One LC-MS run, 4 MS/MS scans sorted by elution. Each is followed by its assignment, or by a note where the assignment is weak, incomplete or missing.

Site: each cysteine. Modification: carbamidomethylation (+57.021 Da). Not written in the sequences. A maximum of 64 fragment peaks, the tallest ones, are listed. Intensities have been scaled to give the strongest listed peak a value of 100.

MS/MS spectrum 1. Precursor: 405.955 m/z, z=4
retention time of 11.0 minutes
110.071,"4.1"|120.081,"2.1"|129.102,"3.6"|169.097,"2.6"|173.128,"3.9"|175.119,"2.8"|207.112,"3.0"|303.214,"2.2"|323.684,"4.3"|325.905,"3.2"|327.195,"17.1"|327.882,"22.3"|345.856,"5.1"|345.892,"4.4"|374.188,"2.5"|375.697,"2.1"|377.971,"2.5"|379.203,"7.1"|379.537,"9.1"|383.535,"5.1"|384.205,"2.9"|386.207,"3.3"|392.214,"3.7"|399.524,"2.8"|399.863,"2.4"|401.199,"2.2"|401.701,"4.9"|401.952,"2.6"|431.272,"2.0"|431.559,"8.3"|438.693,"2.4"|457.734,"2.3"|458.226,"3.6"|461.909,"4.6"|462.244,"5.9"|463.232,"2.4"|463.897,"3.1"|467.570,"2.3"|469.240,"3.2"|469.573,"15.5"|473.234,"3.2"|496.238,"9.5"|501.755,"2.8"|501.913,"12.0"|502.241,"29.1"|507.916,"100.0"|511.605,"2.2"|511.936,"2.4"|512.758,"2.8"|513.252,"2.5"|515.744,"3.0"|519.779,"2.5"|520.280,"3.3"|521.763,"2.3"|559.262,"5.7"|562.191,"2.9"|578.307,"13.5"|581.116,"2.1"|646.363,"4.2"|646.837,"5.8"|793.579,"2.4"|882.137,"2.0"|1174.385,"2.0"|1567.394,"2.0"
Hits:
1. VDNHLQMHSQKQR [confident, 99%]
Observed mass: 1619.791 Da
Annotated peaks:
110.071,"4.1" [imm H]|120.081,"2.1" [unknown]|129.102,"3.6" [unknown]|169.097,"2.6" [unknown]|173.128,"3.9" [unknown]|175.119,"2.8" [y1]|207.112,"3.0" [unknown]|303.214,"2.2" [unknown]|323.684,"4.3" [y5^2+]|325.905,"3.2" [unknown]|327.195,"17.1" [unknown]|327.882,"22.3" [unknown]|345.856,"5.1" [unknown]|345.892,"4.4" [unknown]|374.188,"2.5" [unknown]|375.697,"2.1" [unknown]|377.971,"2.5" [unknown]|379.203,"7.1" [unknown]|379.537,"9.1" [unknown]|383.535,"5.1" [unknown]|384.205,"2.9" [unknown]|386.207,"3.3" [unknown]|392.214,"3.7" [y6^2+]|399.524,"2.8" [unknown]|399.863,"2.4" [unknown]|401.199,"2.2" [unknown]|401.701,"4.9" [p-NH3^4+]|401.952,"2.6" [p-NH3^4+ isotope]|431.272,"2.0" [y3]|431.559,"8.3" [y10^3+]|438.693,"2.4" [unknown]|457.734,"2.3" [y7^2+]|458.226,"3.6" [unknown]|461.909,"4.6" [unknown]|462.244,"5.9" [unknown]|463.232,"2.4" [unknown]|463.897,"3.1" [unknown]|467.570,"2.3" [unknown]|469.240,"3.2" [unknown]|469.573,"15.5" [y11^3+]|473.234,"3.2" [unknown]|496.238,"9.5" [unknown]|501.755,"2.8" [unknown]|501.913,"12.0" [unknown]|502.241,"29.1" [unknown]|507.916,"100.0" [y12^3+]|511.605,"2.2" [unknown]|511.936,"2.4" [unknown]|512.758,"2.8" [y8-H2O^2+]|513.252,"2.5" [y8-NH3^2+]|515.744,"3.0" [unknown]|519.779,"2.5" [unknown]|520.280,"3.3" [unknown]|521.763,"2.3" [y8^2+]|559.262,"5.7" [unknown]|562.191,"2.9" [unknown]|578.307,"13.5" [y9^2+]|581.116,"2.1" [unknown]|646.363,"4.2" [y5]|646.837,"5.8" [y10^2+]|793.579,"2.4" [unknown]|882.137,"2.0" [unknown]|1174.385,"2.0" [unknown]|1567.394,"2.0" [unknown]

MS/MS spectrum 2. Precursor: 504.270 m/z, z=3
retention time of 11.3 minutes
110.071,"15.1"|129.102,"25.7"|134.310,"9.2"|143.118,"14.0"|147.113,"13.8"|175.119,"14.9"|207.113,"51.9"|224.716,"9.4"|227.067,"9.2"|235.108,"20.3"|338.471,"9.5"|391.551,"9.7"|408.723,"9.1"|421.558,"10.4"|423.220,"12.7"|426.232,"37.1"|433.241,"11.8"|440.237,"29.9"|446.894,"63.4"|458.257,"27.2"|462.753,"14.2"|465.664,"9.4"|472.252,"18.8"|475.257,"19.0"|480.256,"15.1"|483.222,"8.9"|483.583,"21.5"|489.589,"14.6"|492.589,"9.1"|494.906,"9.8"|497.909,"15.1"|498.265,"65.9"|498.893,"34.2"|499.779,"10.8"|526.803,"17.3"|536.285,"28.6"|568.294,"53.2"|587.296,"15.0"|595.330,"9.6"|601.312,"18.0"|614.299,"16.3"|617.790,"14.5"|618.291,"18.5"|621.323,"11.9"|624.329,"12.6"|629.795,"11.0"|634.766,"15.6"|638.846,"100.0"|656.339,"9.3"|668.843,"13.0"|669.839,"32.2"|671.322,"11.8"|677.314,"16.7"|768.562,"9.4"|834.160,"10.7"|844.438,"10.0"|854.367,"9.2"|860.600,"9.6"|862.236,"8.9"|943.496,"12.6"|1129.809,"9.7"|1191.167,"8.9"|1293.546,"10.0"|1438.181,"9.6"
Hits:
1. SFSHKGSLVQHQR [fairly confident, 90%]
Observed mass: 1509.788 Da
Annotated peaks:
110.071,"15.1" [imm H]|129.102,"25.7" [unknown]|134.310,"9.2" [unknown]|143.118,"14.0" [unknown]|147.113,"13.8" [unknown]|175.119,"14.9" [y1]|207.113,"51.9" [a2]|224.716,"9.4" [unknown]|227.067,"9.2" [unknown]|235.108,"20.3" [b2]|338.471,"9.5" [unknown]|391.551,"9.7" [unknown]|408.723,"9.1" [unknown]|421.558,"10.4" [unknown]|423.220,"12.7" [unknown]|426.232,"37.1" [y11^3+]|433.241,"11.8" [unknown]|440.237,"29.9" [y3]|446.894,"63.4" [unknown]|458.257,"27.2" [unknown]|462.753,"14.2" [y8^2+]|465.664,"9.4" [unknown]|472.252,"18.8" [b9^2+]|475.257,"19.0" [y12^3+]|480.256,"15.1" [unknown]|483.222,"8.9" [unknown]|483.583,"21.5" [unknown]|489.589,"14.6" [unknown]|492.589,"9.1" [unknown]|494.906,"9.8" [unknown]|497.909,"15.1" [unknown]|498.265,"65.9" [p-H2O^3+]|498.893,"34.2" [unknown]|499.779,"10.8" [unknown]|526.803,"17.3" [y9^2+]|536.285,"28.6" [b10^2+]|568.294,"53.2" [y4]|587.296,"15.0" [b5]|595.330,"9.6" [y10^2+]|601.312,"18.0" [unknown]|614.299,"16.3" [unknown]|617.790,"14.5" [unknown]|618.291,"18.5" [unknown]|621.323,"11.9" [unknown]|624.329,"12.6" [unknown]|629.795,"11.0" [unknown]|634.766,"15.6" [unknown]|638.846,"100.0" [y11^2+]|656.339,"9.3" [unknown]|668.843,"13.0" [b12^2+]|669.839,"32.2" [unknown]|671.322,"11.8" [unknown]|677.314,"16.7" [unknown]|768.562,"9.4" [unknown]|834.160,"10.7" [unknown]|844.438,"10.0" [b8]|854.367,"9.2" [unknown]|860.600,"9.6" [unknown]|862.236,"8.9" [unknown]|943.496,"12.6" [b9]|1129.809,"9.7" [unknown]|1191.167,"8.9" [unknown]|1293.546,"10.0" [unknown]|1438.181,"9.6" [unknown]

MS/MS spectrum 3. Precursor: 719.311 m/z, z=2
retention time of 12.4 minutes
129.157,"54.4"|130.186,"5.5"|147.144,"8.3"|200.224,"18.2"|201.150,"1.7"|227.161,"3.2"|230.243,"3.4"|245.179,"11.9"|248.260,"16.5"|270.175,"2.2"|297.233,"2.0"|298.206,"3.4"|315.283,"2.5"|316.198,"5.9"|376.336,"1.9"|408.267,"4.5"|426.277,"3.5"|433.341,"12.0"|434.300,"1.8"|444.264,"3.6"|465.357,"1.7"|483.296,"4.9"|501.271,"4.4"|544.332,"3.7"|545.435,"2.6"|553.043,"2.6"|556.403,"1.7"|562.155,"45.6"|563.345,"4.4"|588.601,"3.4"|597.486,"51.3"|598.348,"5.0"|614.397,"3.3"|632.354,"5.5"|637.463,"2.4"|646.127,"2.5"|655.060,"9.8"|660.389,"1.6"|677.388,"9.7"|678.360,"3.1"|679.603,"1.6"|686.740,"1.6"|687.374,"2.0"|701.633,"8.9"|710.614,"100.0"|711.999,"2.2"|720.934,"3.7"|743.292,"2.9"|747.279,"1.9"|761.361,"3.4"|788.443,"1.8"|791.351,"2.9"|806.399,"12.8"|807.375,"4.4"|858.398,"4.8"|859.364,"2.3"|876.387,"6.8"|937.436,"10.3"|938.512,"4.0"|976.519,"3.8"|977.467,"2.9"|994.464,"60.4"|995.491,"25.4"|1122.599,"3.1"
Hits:
1. EDAKGMEDEGQTK [tentative, 60%]
Observed mass: 1436.607 Da
Annotated peaks:
129.157,"54.4" [unknown]|130.186,"5.5" [unknown]|147.144,"8.3" [unknown]|200.224,"18.2" [unknown]|201.150,"1.7" [unknown]|227.161,"3.2" [unknown]|230.243,"3.4" [unknown]|245.179,"11.9" [unknown]|248.260,"16.5" [unknown]|270.175,"2.2" [unknown]|297.233,"2.0" [unknown]|298.206,"3.4" [unknown]|315.283,"2.5" [unknown]|316.198,"5.9" [unknown]|376.336,"1.9" [unknown]|408.267,"4.5" [unknown]|426.277,"3.5" [unknown]|433.341,"12.0" [unknown]|434.300,"1.8" [unknown]|444.264,"3.6" [unknown]|465.357,"1.7" [unknown]|483.296,"4.9" [unknown]|501.271,"4.4" [unknown]|544.332,"3.7" [unknown]|545.435,"2.6" [unknown]|553.043,"2.6" [unknown]|556.403,"1.7" [unknown]|562.155,"45.6" [unknown]|563.345,"4.4" [unknown]|588.601,"3.4" [unknown]|597.486,"51.3" [unknown]|598.348,"5.0" [unknown]|614.397,"3.3" [unknown]|632.354,"5.5" [unknown]|637.463,"2.4" [unknown]|646.127,"2.5" [unknown]|655.060,"9.8" [unknown]|660.389,"1.6" [unknown]|677.388,"9.7" [unknown]|678.360,"3.1" [unknown]|679.603,"1.6" [unknown]|686.740,"1.6" [unknown]|687.374,"2.0" [unknown]|701.633,"8.9" [unknown]|710.614,"100.0" [unknown]|711.999,"2.2" [unknown]|720.934,"3.7" [unknown]|743.292,"2.9" [b7-H2O]|747.279,"1.9" [unknown]|761.361,"3.4" [unknown]|788.443,"1.8" [unknown]|791.351,"2.9" [unknown]|806.399,"12.8" [unknown]|807.375,"4.4" [unknown]|858.398,"4.8" [unknown]|859.364,"2.3" [unknown]|876.387,"6.8" [unknown]|937.436,"10.3" [unknown]|938.512,"4.0" [unknown]|976.519,"3.8" [unknown]|977.467,"2.9" [unknown]|994.464,"60.4" [unknown]|995.491,"25.4" [unknown]|1122.599,"3.1" [unknown]

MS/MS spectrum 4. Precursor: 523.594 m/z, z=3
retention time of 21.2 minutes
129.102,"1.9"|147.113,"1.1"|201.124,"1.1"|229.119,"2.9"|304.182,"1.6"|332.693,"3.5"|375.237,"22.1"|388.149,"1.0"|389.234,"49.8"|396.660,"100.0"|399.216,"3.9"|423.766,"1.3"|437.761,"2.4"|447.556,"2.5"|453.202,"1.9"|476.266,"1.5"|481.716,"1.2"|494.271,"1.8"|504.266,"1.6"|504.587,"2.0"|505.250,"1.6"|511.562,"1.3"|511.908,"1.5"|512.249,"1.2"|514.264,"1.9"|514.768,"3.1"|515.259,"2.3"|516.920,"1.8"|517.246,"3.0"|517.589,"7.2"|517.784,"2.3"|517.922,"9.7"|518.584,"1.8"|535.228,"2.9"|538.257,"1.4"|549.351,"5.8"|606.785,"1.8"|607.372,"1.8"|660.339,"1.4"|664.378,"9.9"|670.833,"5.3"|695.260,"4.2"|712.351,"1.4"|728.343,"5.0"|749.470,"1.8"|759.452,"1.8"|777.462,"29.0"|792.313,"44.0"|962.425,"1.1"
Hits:
1. LDKHLGIPCNNCK [confident, 99%]
Observed mass: 1567.760 Da
Annotated peaks:
129.102,"1.9" [y1-H2O]|147.113,"1.1" [y1]|201.124,"1.1" [a2]|229.119,"2.9" [b2]|304.182,"1.6" [b5^2+]|332.693,"3.5" [b6^2+]|375.237,"22.1" [unknown]|388.149,"1.0" [y6-NH3^2+]|389.234,"49.8" [b7^2+]|396.660,"100.0" [y6^2+]|399.216,"3.9" [unknown]|423.766,"1.3" [unknown]|437.761,"2.4" [b8^2+]|447.556,"2.5" [y11^3+]|453.202,"1.9" [y7^2+]|476.266,"1.5" [b4-H2O]|481.716,"1.2" [y8^2+]|494.271,"1.8" [b4]|504.266,"1.6" [unknown]|504.587,"2.0" [unknown]|505.250,"1.6" [unknown]|511.562,"1.3" [unknown]|511.908,"1.5" [unknown]|512.249,"1.2" [unknown]|514.264,"1.9" [unknown]|514.768,"3.1" [unknown]|515.259,"2.3" [unknown]|516.920,"1.8" [unknown]|517.246,"3.0" [unknown]|517.589,"7.2" [p-H2O^3+]|517.784,"2.3" [unknown]|517.922,"9.7" [p-NH3^3+]|518.584,"1.8" [unknown]|535.228,"2.9" [y4]|538.257,"1.4" [y9^2+]|549.351,"5.8" [unknown]|606.785,"1.8" [y10^2+]|607.372,"1.8" [unknown]|660.339,"1.4" [unknown]|664.378,"9.9" [b6]|670.833,"5.3" [y11^2+]|695.260,"4.2" [y5]|712.351,"1.4" [unknown]|728.343,"5.0" [y12^2+]|749.470,"1.8" [a7]|759.452,"1.8" [b7-H2O]|777.462,"29.0" [b7]|792.313,"44.0" [y6]|962.425,"1.1" [y8]

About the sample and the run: Conditions of this sample: run type: standard. These are HCD spectra. Sample: chemically synthesised peptides.